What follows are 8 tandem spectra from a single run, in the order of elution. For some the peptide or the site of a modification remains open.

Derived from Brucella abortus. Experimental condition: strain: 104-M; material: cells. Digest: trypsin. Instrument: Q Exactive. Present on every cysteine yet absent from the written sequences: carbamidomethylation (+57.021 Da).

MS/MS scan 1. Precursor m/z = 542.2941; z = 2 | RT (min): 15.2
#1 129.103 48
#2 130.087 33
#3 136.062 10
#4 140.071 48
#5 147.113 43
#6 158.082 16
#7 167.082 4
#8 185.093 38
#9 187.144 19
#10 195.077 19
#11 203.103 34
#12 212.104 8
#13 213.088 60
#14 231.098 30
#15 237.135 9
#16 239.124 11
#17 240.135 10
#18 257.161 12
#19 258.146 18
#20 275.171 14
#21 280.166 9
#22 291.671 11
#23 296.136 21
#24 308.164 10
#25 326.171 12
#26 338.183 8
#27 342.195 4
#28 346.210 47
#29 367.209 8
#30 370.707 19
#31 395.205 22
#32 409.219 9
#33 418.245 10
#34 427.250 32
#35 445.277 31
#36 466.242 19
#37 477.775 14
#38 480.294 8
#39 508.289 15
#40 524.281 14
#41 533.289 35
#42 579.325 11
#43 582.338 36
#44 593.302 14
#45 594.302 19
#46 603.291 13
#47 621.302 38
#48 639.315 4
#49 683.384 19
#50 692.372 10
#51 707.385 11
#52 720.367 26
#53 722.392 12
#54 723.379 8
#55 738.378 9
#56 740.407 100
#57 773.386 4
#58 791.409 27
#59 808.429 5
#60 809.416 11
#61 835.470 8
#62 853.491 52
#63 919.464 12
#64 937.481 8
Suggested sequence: ETLGTHVAQK
Assignment confidence: 99%
Modified residues: none
Formula: C46H78N14O16
Explained intensity: 73%
Bond coverage: 9 of 9
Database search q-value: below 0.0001
Neutral mass: 1082.574 Da
Peak identities:
#1 129.103 48 "y_1-H2O"
#2 130.087 33 "y_1-NH3"
#3 136.062 10 "?"
#4 140.071 48 "?"
#5 147.113 43 "y_1"
#6 158.082 16 "?"
#7 167.082 4 "?"
#8 185.093 38 "?"
#9 187.144 19 "?"
#10 195.077 19 "?"
#11 203.103 34 "a_2"
#12 212.104 8 "?"
#13 213.088 60 "b_2-H2O"
#14 231.098 30 "b_2"
#15 237.135 9 "internal HV"
#16 239.124 11 "?"
#17 240.135 10 "?"
#18 257.161 12 "y_2-H2O"
#19 258.146 18 "y_2-NH3"
#20 275.171 14 "y_2"
#21 280.166 9 "?"
#22 291.671 11 "y_5^2+"
#23 296.136 21 "internal GTH"
#24 308.164 10 "?"
#25 326.171 12 "b_3-H2O"
#26 338.183 8 "internal THV"
#27 342.195 4 "y_6^2+"
#28 346.210 47 "y_3"
#29 367.209 8 "?"
#30 370.707 19 "y_7^2+"
#31 395.205 22 "internal GTHV"
#32 409.219 9 "internal LGTH"
#33 418.245 10 "y_8-H2O^2+"
#34 427.250 32 "y_8^2+"
#35 445.277 31 "y_4"
#36 466.242 19 "?"
#37 477.775 14 "y_9^2+"
#38 480.294 8 "?"
#39 508.289 15 "?"
#40 524.281 14 "?"
#41 533.289 35 "parent-H2O^2+"
#42 579.325 11 "?"
#43 582.338 36 "y_5"
#44 593.302 14 "?"
#45 594.302 19 "?"
#46 603.291 13 "?"
#47 621.302 38 "b_6-H2O"
#48 639.315 4 "b_6"
#49 683.384 19 "y_6"
#50 692.372 10 "?"
#51 707.385 11 "?"
#52 720.367 26 "b_7-H2O"
#53 722.392 12 "y_7-H2O"
#54 723.379 8 "y_7-NH3"
#55 738.378 9 "b_7"
#56 740.407 100 "y_7"
#57 773.386 4 "?"
#58 791.409 27 "b_8-H2O"
#59 808.429 5 "?"
#60 809.416 11 "b_8"
#61 835.470 8 "y_8-H2O"
#62 853.491 52 "y_8"
#63 919.464 12 "b_9-H2O"
#64 937.481 8 "b_9"

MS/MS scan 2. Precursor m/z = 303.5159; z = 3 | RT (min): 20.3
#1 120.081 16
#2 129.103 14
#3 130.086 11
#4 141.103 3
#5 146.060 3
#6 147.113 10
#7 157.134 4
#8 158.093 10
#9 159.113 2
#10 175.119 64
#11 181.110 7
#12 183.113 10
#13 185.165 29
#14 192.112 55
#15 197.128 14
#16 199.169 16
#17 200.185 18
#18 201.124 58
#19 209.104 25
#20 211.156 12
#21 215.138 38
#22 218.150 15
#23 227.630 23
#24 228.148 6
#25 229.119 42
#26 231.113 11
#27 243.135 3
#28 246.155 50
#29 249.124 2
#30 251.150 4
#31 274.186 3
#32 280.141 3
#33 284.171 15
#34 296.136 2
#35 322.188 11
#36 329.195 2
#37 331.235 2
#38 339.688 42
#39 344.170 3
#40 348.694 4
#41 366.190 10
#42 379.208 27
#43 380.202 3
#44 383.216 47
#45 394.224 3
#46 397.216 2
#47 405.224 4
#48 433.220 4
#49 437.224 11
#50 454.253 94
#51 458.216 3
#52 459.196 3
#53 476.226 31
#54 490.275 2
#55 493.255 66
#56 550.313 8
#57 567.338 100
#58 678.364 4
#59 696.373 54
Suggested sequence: IVELAHAR
Assignment confidence: 99%
Modified residues: none
Formula: C40H69N13O11
Explained intensity: 71%
Bond coverage: 6 of 7
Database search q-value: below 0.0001
Neutral mass: 907.526 Da
Peak identities:
#1 120.081 16 "?"
#2 129.103 14 "?"
#3 130.086 11 "?"
#4 141.103 3 "?"
#5 146.060 3 "?"
#6 147.113 10 "?"
#7 157.134 4 "?"
#8 158.093 10 "y_1-NH3"
#9 159.113 2 "?"
#10 175.119 64 "y_1"
#11 181.110 7 "internal AH-CO"
#12 183.113 10 "?"
#13 185.165 29 "a_2"
#14 192.112 55 "y_3^2+"
#15 197.128 14 "?"
#16 199.169 16 "?"
#17 200.185 18 "?"
#18 201.124 58 "internal VE-CO"
#19 209.104 25 "internal AH"
#20 211.156 12 "?"
#21 215.138 38 "internal EL-CO"
#22 218.150 15 "?"
#23 227.630 23 "y_4^2+"
#24 228.148 6 "y_2-H2O"
#25 229.119 42 "internal VE"
#26 231.113 11 "?"
#27 243.135 3 "internal EL"
#28 246.155 50 "y_2"
#29 249.124 2 "?"
#30 251.150 4 "?"
#31 274.186 3 "?"
#32 280.141 3 "internal AHA"
#33 284.171 15 "y_5^2+"
#34 296.136 2 "?"
#35 322.188 11 "internal LAH"
#36 329.195 2 "?"
#37 331.235 2 "?"
#38 339.688 42 "y_6-H2O^2+"
#39 344.170 3 "?"
#40 348.694 4 "y_6^2+"
#41 366.190 10 "y_3-NH3"
#42 379.208 27 "?"
#43 380.202 3 "?"
#44 383.216 47 "y_3"
#45 394.224 3 "?"
#46 397.216 2 "?"
#47 405.224 4 "?"
#48 433.220 4 "?"
#49 437.224 11 "y_4-NH3"
#50 454.253 94 "y_4"
#51 458.216 3 "?"
#52 459.196 3 "?"
#53 476.226 31 "?"
#54 490.275 2 "?"
#55 493.255 66 "?"
#56 550.313 8 "y_5-NH3"
#57 567.338 100 "y_5"
#58 678.364 4 "y_6-H2O"
#59 696.373 54 "y_6"

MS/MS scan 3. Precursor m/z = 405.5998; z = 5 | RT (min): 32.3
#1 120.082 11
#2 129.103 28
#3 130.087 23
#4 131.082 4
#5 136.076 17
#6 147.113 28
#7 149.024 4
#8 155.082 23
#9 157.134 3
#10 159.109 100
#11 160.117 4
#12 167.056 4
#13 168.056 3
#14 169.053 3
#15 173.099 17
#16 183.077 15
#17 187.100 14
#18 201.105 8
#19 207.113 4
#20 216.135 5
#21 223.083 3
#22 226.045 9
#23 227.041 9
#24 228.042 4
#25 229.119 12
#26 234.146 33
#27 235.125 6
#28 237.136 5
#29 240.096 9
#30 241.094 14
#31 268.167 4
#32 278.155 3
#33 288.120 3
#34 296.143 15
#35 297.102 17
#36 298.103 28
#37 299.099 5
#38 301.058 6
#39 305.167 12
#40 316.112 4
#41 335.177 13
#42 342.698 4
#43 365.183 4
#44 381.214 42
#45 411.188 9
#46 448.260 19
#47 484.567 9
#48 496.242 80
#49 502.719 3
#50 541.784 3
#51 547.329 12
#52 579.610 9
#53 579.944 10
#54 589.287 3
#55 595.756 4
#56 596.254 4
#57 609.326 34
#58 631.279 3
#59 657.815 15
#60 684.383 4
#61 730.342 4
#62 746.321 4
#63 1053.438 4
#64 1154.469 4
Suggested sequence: SVTGEVHHADSGYHVIGMK
Assignment confidence: 99%
Modified residues: none
Formula: C87H134N26O28S
Explained intensity: 24%
Bond coverage: 10 of 18
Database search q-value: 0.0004
Neutral mass: 2022.963 Da
Peak identities:
#1 120.082 11 "?"
#2 129.103 28 "y_1-H2O"
#3 130.087 23 "y_1-NH3"
#4 131.082 4 "?"
#5 136.076 17 "imm Y"
#6 147.113 28 "y_1"
#7 149.024 4 "?"
#8 155.082 23 "?"
#9 157.134 3 "?"
#10 159.109 100 "?"
#11 160.117 4 "?"
#12 167.056 4 "?"
#13 168.056 3 "?"
#14 169.053 3 "?"
#15 173.099 17 "?"
#16 183.077 15 "?"
#17 187.100 14 "?"
#18 201.105 8 "?"
#19 207.113 4 "?"
#20 216.135 5 "?"
#21 223.083 3 "?"
#22 226.045 9 "?"
#23 227.041 9 "?"
#24 228.042 4 "?"
#25 229.119 12 "?"
#26 234.146 33 "?"
#27 235.125 6 "?"
#28 237.136 5 "?"
#29 240.096 9 "?"
#30 241.094 14 "?"
#31 268.167 4 "?"
#32 278.155 3 "y_2"
#33 288.120 3 "?"
#34 296.143 15 "?"
#35 297.102 17 "?"
#36 298.103 28 "?"
#37 299.099 5 "?"
#38 301.058 6 "?"
#39 305.167 12 "?"
#40 316.112 4 "?"
#41 335.177 13 "y_3"
#42 342.698 4 "y_6^2+"
#43 365.183 4 "?"
#44 381.214 42 "?"
#45 411.188 9 "?"
#46 448.260 19 "y_4"
#47 484.567 9 "y_13^3+"
#48 496.242 80 "?"
#49 502.719 3 "?"
#50 541.784 3 "?"
#51 547.329 12 "y_5"
#52 579.610 9 "y_16^3+"
#53 579.944 10 "y_16^3+ 13C"
#54 589.287 3 "y_11^2+"
#55 595.756 4 "?"
#56 596.254 4 "?"
#57 609.326 34 "?"
#58 631.279 3 "?"
#59 657.815 15 "y_12^2+"
#60 684.383 4 "y_6"
#61 730.342 4 "?"
#62 746.321 4 "?"
#63 1053.438 4 "?"
#64 1154.469 4 "?"

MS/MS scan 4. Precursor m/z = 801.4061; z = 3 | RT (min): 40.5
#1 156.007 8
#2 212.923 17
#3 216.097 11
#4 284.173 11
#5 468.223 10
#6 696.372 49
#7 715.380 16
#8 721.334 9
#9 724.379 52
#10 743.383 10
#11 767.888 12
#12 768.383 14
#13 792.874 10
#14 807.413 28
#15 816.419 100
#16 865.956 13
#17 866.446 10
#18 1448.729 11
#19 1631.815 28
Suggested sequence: AGANTAWVPSPTAATLHATHYHK
Assignment confidence: 60%
Neutral mass: 2401.196 Da
Peak identities:
#1 156.007 8 "?"
#2 212.923 17 "?"
#3 216.097 11 "internal NT"
#4 284.173 11 "y_2"
#5 468.223 10 "b_6-H2O"
#6 696.372 49 "?"
#7 715.380 16 "y_13-H2O^2+"
#8 721.334 9 "?"
#9 724.379 52 "y_13^2+"
#10 743.383 10 "?"
#11 767.888 12 "y_14^2+"
#12 768.383 14 "y_14^2+ 13C"
#13 792.874 10 "?"
#14 807.413 28 "y_15-H2O^2+"
#15 816.419 100 "y_15^2+"
#16 865.956 13 "y_16^2+"
#17 866.446 10 "?"
#18 1448.729 11 "?"
#19 1631.815 28 "y_15"

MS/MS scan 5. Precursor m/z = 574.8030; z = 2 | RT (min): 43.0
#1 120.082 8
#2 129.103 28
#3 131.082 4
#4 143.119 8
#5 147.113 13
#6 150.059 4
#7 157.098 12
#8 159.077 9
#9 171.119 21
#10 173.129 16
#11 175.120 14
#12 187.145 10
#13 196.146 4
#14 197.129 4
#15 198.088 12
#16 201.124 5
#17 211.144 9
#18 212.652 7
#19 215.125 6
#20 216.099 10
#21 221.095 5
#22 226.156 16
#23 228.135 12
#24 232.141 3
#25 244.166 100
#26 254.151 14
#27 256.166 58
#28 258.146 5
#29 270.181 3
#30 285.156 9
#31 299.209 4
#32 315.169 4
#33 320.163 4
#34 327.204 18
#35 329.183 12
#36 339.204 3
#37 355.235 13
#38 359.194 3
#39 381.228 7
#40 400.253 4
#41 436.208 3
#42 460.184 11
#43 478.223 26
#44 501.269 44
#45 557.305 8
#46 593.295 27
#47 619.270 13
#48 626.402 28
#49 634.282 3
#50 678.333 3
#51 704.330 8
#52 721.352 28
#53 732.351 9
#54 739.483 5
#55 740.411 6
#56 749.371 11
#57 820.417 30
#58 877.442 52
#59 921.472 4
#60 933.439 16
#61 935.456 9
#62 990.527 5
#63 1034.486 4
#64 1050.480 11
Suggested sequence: ASLGVQSFDPK
Assignment confidence: 99%
Modified residues: none
Formula: C51H81N13O17
Explained intensity: 44%
Bond coverage: 8 of 10
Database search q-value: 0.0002
Neutral mass: 1147.591 Da
Peak identities:
#1 120.082 8 "imm F"
#2 129.103 28 "y_1-H2O"
#3 131.082 4 "a_2"
#4 143.119 8 "?"
#5 147.113 13 "y_1"
#6 150.059 4 "?"
#7 157.098 12 "?"
#8 159.077 9 "b_2"
#9 171.119 21 "?"
#10 173.129 16 "?"
#11 175.120 14 "?"
#12 187.145 10 "?"
#13 196.146 4 "?"
#14 197.129 4 "?"
#15 198.088 12 "?"
#16 201.124 5 "?"
#17 211.144 9 "?"
#18 212.652 7 "?"
#19 215.125 6 "?"
#20 216.099 10 "?"
#21 221.095 5 "?"
#22 226.156 16 "y_2-H2O"
#23 228.135 12 "?"
#24 232.141 3 "?"
#25 244.166 100 "y_2"
#26 254.151 14 "b_3-H2O"
#27 256.166 58 "?"
#28 258.146 5 "internal SLG"
#29 270.181 3 "internal LGV"
#30 285.156 9 "internal GVQ"
#31 299.209 4 "?"
#32 315.169 4 "internal VQS"
#33 320.163 4 "?"
#34 327.204 18 "?"
#35 329.183 12 "b_4"
#36 339.204 3 "?"
#37 355.235 13 "?"
#38 359.194 3 "y_3"
#39 381.228 7 "?"
#40 400.253 4 "?"
#41 436.208 3 "?"
#42 460.184 11 "?"
#43 478.223 26 "?"
#44 501.269 44 "?"
#45 557.305 8 "?"
#46 593.295 27 "y_5"
#47 619.270 13 "?"
#48 626.402 28 "?"
#49 634.282 3 "?"
#50 678.333 3 "?"
#51 704.330 8 "y_6-NH3"
#52 721.352 28 "y_6"
#53 732.351 9 "?"
#54 739.483 5 "?"
#55 740.411 6 "?"
#56 749.371 11 "?"
#57 820.417 30 "y_7"
#58 877.442 52 "y_8"
#59 921.472 4 "?"
#60 933.439 16 "?"
#61 935.456 9 "?"
#62 990.527 5 "y_9"
#63 1034.486 4 "?"
#64 1050.480 11 "?"

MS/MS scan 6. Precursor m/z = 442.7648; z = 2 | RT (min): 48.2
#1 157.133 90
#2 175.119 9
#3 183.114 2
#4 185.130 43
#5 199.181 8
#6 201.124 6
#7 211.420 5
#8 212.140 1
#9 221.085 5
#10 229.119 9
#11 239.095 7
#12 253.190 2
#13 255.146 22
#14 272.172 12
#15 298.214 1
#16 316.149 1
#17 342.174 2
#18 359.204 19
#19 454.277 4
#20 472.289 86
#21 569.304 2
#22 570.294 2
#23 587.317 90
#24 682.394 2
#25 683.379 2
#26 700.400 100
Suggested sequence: ALLDLSPR
Assignment confidence: 99%
Modified residues: none
Formula: C39H69N11O12
Explained intensity: 94%
Bond coverage: 6 of 7
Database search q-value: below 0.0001
Neutral mass: 883.515 Da
Peak identities:
#1 157.133 90 "a_2"
#2 175.119 9 "y_1"
#3 183.114 2 "internal LS-H2O"
#4 185.130 43 "b_2"
#5 199.181 8 "?"
#6 201.124 6 "internal LS"
#7 211.420 5 "?"
#8 212.140 1 "?"
#9 221.085 5 "?"
#10 229.119 9 "internal LD"
#11 239.095 7 "?"
#12 253.190 2 "?"
#13 255.146 22 "y_2-NH3"
#14 272.172 12 "y_2"
#15 298.214 1 "b_3"
#16 316.149 1 "internal DLS"
#17 342.174 2 "?"
#18 359.204 19 "y_3"
#19 454.277 4 "y_4-H2O"
#20 472.289 86 "y_4"
#21 569.304 2 "y_5-H2O"
#22 570.294 2 "y_5-NH3"
#23 587.317 90 "y_5"
#24 682.394 2 "y_6-H2O"
#25 683.379 2 "y_6-NH3"
#26 700.400 100 "y_6"

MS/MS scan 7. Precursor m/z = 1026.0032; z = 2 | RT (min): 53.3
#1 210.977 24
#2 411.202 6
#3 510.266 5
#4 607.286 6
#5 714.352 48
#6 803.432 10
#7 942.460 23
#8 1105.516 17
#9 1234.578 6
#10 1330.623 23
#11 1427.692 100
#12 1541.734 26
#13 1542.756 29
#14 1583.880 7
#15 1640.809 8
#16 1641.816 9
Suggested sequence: GPAGQVNPPQYPMPAWNAR
Assignment confidence: 90%
Modified residues: none
Formula: C92H135N27O25S
Explained intensity: 78%
Bond coverage: 6 of 18
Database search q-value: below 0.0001
Neutral mass: 2049.992 Da
Peak identities:
#1 210.977 24 "?"
#2 411.202 6 "b_5"
#3 510.266 5 "b_6"
#4 607.286 6 "b_7-NH3"
#5 714.352 48 "y_12^2+"
#6 803.432 10 "?"
#7 942.460 23 "y_8"
#8 1105.516 17 "y_9"
#9 1234.578 6 "?"
#10 1330.623 23 "y_11"
#11 1427.692 100 "y_12"
#12 1541.734 26 "y_13"
#13 1542.756 29 "?"
#14 1583.880 7 "?"
#15 1640.809 8 "y_14"
#16 1641.816 9 "y_14 13C"

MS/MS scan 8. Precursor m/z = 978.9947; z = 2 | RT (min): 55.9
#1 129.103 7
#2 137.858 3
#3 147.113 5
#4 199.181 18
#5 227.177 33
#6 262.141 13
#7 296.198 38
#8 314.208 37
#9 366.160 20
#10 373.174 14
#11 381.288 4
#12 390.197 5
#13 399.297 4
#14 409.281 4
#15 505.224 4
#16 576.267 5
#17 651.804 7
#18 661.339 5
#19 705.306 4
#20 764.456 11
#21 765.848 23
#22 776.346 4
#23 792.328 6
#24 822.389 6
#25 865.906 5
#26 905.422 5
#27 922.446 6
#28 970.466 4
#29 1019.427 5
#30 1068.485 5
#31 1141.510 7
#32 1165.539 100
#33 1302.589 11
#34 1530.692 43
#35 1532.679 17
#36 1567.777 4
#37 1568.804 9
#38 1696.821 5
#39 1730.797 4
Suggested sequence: ILSLPMHPYLSEADQDK
Assignment confidence: 99%
Modified residues: none
Formula: C87H137N21O28S
Explained intensity: 86%
Bond coverage: 15 of 16
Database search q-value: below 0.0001
Neutral mass: 1955.975 Da
Peak identities:
#1 129.103 7 "y_1-H2O"
#2 137.858 3 "?"
#3 147.113 5 "y_1"
#4 199.181 18 "a_2"
#5 227.177 33 "b_2"
#6 262.141 13 "y_2"
#7 296.198 38 "b_3-H2O"
#8 314.208 37 "b_3"
#9 366.160 20 "internal PMH"
#10 373.174 14 "y_3-NH3"
#11 381.288 4 "?"
#12 390.197 5 "y_3"
#13 399.297 4 "?"
#14 409.281 4 "b_4-H2O"
#15 505.224 4 "y_4"
#16 576.267 5 "y_5"
#17 651.804 7 "y_11^2+"
#18 661.339 5 "?"
#19 705.306 4 "y_6"
#20 764.456 11 "?"
#21 765.848 23 "y_13^2+"
#22 776.346 4 "?"
#23 792.328 6 "y_7"
#24 822.389 6 "y_14^2+"
#25 865.906 5 "y_15^2+"
#26 905.422 5 "y_8"
#27 922.446 6 "y_16^2+"
#28 970.466 4 "parent-NH3^2+"
#29 1019.427 5 "?"
#30 1068.485 5 "y_9"
#31 1141.510 7 "?"
#32 1165.539 100 "y_10"
#33 1302.589 11 "y_11"
#34 1530.692 43 "y_13"
#35 1532.679 17 "?"
#36 1567.777 4 "b_14"
#37 1568.804 9 "?"
#38 1696.821 5 "?"
#39 1730.797 4 "y_15"